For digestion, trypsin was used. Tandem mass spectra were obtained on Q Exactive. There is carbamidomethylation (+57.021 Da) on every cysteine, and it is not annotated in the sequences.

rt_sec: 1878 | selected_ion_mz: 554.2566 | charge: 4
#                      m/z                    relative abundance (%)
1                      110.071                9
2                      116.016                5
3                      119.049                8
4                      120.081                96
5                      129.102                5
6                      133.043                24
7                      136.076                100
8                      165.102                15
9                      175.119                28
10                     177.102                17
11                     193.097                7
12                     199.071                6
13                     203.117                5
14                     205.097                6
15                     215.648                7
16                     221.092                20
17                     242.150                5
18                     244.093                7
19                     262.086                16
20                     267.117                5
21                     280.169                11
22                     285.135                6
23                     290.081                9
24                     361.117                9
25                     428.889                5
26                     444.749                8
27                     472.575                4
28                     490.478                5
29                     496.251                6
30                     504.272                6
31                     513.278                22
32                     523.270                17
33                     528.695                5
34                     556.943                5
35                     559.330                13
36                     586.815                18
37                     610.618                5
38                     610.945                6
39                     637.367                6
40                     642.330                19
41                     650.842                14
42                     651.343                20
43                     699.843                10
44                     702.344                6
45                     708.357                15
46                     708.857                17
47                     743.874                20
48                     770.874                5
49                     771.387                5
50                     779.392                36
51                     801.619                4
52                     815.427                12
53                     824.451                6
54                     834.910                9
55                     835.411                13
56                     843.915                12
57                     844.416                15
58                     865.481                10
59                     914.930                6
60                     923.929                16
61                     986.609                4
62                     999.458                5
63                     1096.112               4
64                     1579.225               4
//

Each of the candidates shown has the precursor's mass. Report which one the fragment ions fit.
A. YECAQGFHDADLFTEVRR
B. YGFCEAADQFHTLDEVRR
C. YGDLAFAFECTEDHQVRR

B. b and y ions with a match: 4 for A, 16 for B and 3 for C.

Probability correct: 0.99
Peak annotations: imm. H at 110.071, imm. F at 120.081, imm. C(cam) at 133.043, imm. Y at 136.076, y(1) at 175.119, int(GF-28) at 177.102, a(2) at 193.097, int(GF) at 205.097, y(3)^2 at 215.648, b(2) at 221.092, int(DQ) at 244.093, int(CE-28) at 262.086, y(4)^2 at 280.169, int(FH) at 285.135, int(CE) at 290.081, int(CEA) at 361.117, y(7)^2 at 444.749, y(11)^3 at 472.575, y(12)^3 at 496.251, y(8)-18^2 at 504.272, y(8)^2 at 513.278, y(4) at 559.330, y(9)^2 at 586.815, y(10)-17^2 at 642.330, y(10)^2 at 650.842, y(10)^2 iso1 at 651.343, y(11)-17^2 at 699.843, y(11)^2 at 708.357, y(11)^2 iso1 at 708.857, y(12)^2 at 743.874, y(13)-17^2 at 770.874, y(13)^2 at 779.392, y(14)-18^2 at 834.910, y(14)-18^2 iso1 at 835.411, y(14)^2 at 843.915, y(14)^2 iso1 at 844.416, y(15)-18^2 at 914.930, y(15)^2 at 923.929